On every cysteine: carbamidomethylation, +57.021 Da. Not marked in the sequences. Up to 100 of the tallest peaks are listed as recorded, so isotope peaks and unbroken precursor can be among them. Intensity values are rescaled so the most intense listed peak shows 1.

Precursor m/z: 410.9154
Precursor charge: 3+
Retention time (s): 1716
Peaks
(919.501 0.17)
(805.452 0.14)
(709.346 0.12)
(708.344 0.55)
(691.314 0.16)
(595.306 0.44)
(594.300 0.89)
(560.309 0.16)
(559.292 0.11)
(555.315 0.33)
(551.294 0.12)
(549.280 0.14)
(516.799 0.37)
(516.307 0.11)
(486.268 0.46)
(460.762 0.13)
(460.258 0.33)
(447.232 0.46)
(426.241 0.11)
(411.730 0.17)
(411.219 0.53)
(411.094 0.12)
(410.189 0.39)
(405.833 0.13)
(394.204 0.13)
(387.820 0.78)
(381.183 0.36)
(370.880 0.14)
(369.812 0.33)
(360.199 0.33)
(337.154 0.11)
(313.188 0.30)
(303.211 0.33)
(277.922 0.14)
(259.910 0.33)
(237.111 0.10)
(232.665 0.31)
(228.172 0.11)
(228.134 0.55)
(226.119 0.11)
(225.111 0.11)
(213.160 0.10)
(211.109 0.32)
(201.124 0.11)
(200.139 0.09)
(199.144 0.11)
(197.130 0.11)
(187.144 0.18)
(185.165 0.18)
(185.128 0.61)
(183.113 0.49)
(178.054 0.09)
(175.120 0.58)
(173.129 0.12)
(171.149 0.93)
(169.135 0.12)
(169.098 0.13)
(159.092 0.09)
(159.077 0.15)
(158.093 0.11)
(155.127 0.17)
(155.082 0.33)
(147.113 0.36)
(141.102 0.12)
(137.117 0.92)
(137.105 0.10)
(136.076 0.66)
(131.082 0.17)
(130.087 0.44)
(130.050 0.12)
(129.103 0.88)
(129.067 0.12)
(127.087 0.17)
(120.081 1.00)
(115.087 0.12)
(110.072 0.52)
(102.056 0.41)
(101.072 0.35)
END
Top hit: VVINNK[Label:13C(6)15N(2)]LEQR[Label:13C(6)15N(4)] - likely
Matched peaks:
mz,ion
171.149,a2
185.128,y1
102.056,immonium E
516.799,y8 2+
101.072,immonium Q
555.315,y4
460.258,y7 2+
313.188,y2
919.501,y7
805.452,y6
460.762,y7 2+ isotope
199.144,b2

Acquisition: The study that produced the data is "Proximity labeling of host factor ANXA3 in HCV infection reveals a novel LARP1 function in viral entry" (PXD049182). The sample: organism: Homo sapiens; hepatitis C virus; strain: Huh7.5; material: cell lysate streptavidin pull-down; extract: biotinylated proteins, streptavidin enrichment, in-gel trypsin digest. The protease here was trypsin. The spectra come from Q Exactive, and fragmentation was by HCD.